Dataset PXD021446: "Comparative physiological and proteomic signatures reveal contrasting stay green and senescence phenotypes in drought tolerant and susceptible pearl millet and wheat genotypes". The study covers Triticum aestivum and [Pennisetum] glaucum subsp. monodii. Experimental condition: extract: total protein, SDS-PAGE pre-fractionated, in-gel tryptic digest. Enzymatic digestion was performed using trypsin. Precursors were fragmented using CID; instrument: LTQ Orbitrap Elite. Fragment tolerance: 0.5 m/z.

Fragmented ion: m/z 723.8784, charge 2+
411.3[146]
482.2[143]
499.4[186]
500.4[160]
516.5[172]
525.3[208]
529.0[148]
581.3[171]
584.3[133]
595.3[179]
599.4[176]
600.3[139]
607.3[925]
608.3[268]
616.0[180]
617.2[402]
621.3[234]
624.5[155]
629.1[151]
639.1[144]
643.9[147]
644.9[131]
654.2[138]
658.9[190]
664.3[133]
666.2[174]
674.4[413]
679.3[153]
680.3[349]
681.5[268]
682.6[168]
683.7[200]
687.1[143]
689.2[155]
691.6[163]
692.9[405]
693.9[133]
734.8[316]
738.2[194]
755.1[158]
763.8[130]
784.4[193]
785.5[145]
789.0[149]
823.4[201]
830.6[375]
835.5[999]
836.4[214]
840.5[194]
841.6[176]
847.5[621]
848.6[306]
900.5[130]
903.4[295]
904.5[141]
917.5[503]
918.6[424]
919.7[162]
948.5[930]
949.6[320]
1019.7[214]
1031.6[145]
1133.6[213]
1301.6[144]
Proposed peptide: IAENALDLPEYAK
Reliability: highly likely, 90%
Other contenders: none found
PTMs: none | Formula: C65H103N15O22 | Mass error: +1.4 ppm | Explained intensity: 32% | Bond coverage: 5 of 12 | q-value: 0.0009 | Neutral mass: 1445.742 Da | Order not fixed by the main ion series: I1-E3, D7-L8, P9-K13
Peak labels:
607.3,y5
835.5,y7
948.5,y8
1019.7,y9
1133.6,y10
499.4,b5
840.5,b8
411.3,b4-NH3
482.2,b5-NH3
595.3,b6-NH3
823.4,b8-NH3
608.3,y5 isotope
836.4,y7 isotope
949.6,y8 isotope